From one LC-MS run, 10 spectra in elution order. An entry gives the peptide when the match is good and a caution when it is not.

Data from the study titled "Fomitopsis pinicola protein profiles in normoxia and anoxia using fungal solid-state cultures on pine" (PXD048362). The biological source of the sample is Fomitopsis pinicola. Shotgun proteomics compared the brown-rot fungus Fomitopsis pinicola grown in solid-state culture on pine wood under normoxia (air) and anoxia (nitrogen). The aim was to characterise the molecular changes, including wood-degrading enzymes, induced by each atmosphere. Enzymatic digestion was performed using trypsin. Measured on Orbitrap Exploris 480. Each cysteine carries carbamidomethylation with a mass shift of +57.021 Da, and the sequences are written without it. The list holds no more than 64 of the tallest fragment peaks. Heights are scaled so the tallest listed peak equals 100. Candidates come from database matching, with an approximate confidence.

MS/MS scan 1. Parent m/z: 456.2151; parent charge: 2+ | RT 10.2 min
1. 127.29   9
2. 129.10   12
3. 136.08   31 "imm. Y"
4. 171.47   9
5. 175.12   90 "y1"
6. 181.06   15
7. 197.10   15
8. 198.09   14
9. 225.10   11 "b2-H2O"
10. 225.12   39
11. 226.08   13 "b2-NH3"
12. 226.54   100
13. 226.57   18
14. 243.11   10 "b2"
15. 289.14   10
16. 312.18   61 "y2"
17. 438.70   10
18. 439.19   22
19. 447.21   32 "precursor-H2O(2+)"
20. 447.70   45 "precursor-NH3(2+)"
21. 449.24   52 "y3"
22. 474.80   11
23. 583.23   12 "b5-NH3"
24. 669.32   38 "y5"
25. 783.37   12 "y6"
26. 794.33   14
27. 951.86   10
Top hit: QNGYHHR (confident)
Matched intensity: 57%
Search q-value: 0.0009
Termini: one end was not made by the enzyme
Order not shown by the fragments: G3-Y4

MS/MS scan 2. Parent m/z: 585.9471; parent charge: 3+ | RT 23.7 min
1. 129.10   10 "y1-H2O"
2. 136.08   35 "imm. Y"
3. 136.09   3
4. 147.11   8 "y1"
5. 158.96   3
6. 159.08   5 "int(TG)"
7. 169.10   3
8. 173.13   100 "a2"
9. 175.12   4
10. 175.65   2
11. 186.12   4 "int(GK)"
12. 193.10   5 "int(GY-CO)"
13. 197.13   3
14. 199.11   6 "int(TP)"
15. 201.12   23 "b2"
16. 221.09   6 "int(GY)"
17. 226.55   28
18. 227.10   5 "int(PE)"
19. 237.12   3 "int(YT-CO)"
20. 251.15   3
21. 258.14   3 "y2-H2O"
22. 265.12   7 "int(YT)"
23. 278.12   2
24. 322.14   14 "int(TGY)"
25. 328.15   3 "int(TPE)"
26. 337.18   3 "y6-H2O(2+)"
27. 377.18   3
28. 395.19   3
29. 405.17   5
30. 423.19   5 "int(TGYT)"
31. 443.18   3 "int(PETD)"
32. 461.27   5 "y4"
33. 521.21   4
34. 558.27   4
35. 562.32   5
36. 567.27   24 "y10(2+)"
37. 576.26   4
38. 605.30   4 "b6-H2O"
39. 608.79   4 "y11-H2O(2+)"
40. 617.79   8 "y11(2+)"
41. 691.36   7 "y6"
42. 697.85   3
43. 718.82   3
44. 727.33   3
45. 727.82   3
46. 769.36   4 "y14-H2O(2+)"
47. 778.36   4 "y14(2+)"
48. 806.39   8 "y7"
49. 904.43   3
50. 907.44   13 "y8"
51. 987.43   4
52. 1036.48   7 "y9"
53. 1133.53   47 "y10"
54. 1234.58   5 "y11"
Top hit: SLTGYTPETDE[+14.0157]SGKEK (unlikely); or SLTGYTPETDESGK[+14.0157]EK (unlikely); or SLTGYTPETDESGKE[+14.0157]K (unlikely)

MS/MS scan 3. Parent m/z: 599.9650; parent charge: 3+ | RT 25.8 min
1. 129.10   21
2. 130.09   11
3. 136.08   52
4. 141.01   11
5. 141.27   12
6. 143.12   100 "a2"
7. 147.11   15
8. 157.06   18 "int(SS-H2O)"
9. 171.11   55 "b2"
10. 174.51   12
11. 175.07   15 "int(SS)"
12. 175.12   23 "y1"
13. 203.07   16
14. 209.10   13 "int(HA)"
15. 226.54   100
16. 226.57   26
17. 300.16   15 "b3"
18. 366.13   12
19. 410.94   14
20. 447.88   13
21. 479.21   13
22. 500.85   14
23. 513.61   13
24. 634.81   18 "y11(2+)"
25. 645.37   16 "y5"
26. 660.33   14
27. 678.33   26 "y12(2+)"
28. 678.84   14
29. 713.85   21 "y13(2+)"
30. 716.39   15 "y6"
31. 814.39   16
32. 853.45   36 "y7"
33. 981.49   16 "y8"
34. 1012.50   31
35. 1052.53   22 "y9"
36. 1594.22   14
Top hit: AVEAASSEAQHAELVER as its M+1 isotope (confident)
Matched intensity: 48%
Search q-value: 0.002
Order not shown by the fragments: A1-V2, S7-E8, E13-E16

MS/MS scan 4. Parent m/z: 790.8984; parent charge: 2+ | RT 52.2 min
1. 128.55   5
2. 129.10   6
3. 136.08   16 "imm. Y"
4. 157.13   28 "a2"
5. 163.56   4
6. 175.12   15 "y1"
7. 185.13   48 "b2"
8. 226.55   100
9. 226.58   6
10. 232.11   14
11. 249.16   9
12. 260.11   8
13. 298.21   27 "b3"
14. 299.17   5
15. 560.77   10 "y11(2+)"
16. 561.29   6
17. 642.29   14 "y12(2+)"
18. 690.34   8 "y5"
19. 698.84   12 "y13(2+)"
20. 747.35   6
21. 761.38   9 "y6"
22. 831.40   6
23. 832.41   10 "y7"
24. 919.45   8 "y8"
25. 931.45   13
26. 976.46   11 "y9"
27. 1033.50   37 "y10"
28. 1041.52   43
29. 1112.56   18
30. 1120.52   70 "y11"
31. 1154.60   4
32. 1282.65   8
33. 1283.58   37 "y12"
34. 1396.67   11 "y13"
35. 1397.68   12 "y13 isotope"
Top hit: AILYSGGSAAEEEKR (confident)
Matched intensity: 59%
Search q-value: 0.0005
Termini: one end was not made by the enzyme
Order not shown by the fragments: A1-I2, E11-K14

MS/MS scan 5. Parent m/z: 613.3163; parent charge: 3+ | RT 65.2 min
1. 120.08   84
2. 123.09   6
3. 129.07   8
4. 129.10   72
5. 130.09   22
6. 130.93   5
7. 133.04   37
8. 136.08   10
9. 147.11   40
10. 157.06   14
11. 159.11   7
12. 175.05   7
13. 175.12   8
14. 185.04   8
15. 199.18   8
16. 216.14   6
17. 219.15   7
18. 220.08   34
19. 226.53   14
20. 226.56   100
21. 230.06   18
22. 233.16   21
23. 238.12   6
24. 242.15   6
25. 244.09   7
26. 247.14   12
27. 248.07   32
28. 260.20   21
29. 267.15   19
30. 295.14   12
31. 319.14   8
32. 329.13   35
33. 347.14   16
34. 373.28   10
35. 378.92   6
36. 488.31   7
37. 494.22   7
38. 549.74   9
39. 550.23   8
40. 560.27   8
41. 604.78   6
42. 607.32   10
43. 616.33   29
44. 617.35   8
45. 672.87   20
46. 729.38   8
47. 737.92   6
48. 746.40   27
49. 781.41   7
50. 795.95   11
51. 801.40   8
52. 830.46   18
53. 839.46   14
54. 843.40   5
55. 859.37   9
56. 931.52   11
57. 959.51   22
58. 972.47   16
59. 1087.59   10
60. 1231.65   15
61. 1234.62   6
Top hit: no confident match

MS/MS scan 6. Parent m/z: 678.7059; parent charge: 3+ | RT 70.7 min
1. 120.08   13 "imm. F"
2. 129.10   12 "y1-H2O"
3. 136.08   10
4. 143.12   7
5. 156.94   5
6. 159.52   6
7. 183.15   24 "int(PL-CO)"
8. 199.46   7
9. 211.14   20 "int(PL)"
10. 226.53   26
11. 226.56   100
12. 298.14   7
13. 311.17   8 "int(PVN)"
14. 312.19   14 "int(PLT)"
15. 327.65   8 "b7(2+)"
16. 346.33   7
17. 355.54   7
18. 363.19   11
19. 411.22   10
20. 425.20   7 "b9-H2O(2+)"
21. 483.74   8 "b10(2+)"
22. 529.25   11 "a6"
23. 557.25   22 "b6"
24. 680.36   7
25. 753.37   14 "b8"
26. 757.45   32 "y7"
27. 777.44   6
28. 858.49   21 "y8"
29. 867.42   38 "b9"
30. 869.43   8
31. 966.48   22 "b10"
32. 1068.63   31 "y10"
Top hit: TGGHGFPVNVPLTPE[+14.0157]AIVSK (unlikely)

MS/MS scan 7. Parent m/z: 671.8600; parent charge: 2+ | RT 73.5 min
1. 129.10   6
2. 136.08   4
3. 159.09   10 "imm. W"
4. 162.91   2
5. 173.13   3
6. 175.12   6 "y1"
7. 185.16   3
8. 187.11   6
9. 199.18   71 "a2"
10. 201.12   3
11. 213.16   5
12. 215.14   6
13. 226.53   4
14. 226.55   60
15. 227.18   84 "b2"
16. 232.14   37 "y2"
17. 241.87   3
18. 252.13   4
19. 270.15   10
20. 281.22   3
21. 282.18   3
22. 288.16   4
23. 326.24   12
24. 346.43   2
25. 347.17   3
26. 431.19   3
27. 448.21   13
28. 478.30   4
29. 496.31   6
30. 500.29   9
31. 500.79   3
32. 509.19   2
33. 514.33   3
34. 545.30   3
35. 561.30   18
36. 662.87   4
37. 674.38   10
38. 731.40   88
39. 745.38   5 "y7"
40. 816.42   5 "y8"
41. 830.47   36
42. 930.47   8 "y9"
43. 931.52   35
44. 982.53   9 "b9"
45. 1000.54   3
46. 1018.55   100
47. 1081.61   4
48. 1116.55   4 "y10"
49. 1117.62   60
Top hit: ILWNAGDLVEGR (confident)
Matched intensity: 30%
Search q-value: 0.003
Order not shown by the fragments: G6-V9

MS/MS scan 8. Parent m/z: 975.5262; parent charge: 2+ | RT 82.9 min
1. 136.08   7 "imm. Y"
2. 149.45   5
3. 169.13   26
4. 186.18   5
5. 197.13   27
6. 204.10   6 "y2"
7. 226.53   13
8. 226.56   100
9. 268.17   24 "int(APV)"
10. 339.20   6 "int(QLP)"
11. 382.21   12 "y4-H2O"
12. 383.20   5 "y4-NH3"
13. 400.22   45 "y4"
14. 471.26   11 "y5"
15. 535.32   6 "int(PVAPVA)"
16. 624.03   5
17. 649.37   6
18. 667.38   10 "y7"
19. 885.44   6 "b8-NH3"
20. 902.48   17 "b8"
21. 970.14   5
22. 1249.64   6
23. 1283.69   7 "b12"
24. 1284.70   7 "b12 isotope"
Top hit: LGVNYNQLPVNAPVAPVAN (probable)
Matched intensity: 46%
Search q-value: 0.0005
Termini: one end was not made by the enzyme
Order not shown by the fragments: L1-L8, P9-A12, P13-V14, P16-V17, A18-N19

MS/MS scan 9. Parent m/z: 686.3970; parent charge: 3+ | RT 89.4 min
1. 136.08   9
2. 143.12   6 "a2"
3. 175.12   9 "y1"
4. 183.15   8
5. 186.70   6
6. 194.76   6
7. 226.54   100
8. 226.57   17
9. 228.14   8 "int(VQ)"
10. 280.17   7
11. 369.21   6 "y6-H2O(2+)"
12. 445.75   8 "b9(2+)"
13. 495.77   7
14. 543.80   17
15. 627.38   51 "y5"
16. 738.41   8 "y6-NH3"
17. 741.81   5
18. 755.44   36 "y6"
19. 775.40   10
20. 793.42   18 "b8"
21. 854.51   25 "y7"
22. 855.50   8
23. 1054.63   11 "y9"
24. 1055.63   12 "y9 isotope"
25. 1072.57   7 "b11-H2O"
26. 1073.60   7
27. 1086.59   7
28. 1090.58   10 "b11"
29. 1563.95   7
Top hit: GLIHLN[+0.9840]GSPISLVQPEILR (likely)

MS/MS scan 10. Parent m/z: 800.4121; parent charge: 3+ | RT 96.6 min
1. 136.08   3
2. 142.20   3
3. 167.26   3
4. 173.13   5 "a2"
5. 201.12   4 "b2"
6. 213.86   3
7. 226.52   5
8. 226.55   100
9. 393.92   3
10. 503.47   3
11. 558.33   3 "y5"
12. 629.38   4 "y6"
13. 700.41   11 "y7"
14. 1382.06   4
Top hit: SIVDLQDENGDTALNIAALVGNR as its M+1 isotope (possible)